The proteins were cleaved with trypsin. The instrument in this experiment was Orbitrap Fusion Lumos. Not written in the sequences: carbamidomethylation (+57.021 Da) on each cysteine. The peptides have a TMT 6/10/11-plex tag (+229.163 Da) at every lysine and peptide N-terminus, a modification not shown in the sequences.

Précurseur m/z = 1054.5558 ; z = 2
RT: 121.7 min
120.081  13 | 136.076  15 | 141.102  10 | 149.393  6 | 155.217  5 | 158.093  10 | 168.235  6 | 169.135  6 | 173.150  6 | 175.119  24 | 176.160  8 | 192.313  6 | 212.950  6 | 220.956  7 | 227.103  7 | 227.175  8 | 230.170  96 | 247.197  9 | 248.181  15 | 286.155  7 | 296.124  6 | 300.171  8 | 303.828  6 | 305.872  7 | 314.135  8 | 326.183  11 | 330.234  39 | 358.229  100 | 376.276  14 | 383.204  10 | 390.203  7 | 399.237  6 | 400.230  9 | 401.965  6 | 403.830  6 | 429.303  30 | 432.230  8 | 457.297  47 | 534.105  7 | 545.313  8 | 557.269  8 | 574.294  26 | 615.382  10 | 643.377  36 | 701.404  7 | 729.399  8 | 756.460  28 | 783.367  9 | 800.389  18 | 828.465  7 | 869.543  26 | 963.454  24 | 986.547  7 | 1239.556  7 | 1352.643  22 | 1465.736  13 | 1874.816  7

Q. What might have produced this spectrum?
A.
1) QVWLLFEYPESSGPAR, 0.99

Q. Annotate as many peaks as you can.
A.
* 120.081 = imm(F)
* 136.076 = imm(Y)
* 158.093 = y1-NH3+
* 175.119 = y1+
* 227.103 = PE internal
* 227.175 = LL internal
* 230.170 = intact tag
* 286.155 = VW internal
* 296.124 = PES-H2O internal
* 300.171 = WL internal
* 314.135 = PES internal
* 326.183 = y3-NH3+
* 330.234 = a1+
* 358.229 = b1+
* 383.204 = y4-NH3+
* 390.203 = LFE internal
* 399.237 = VWL internal
* 400.230 = y4+
* 429.303 = a2+
* 457.297 = b2+
* 557.269 = y6-NH3+
* 574.294 = y6+
* 615.382 = a3+
* 643.377 = b3+
* 756.460 = b4+
* 783.367 = y8-NH3+
* 800.389 = y8+
* 869.543 = b5+
* 963.454 = y9+
* 1239.556 = y11+
* 1352.643 = y12+
* 1465.736 = y13+

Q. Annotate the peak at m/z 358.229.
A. The peak at m/z 358.229 belongs to b1+, i.e. the first residue (Q), charge 1+.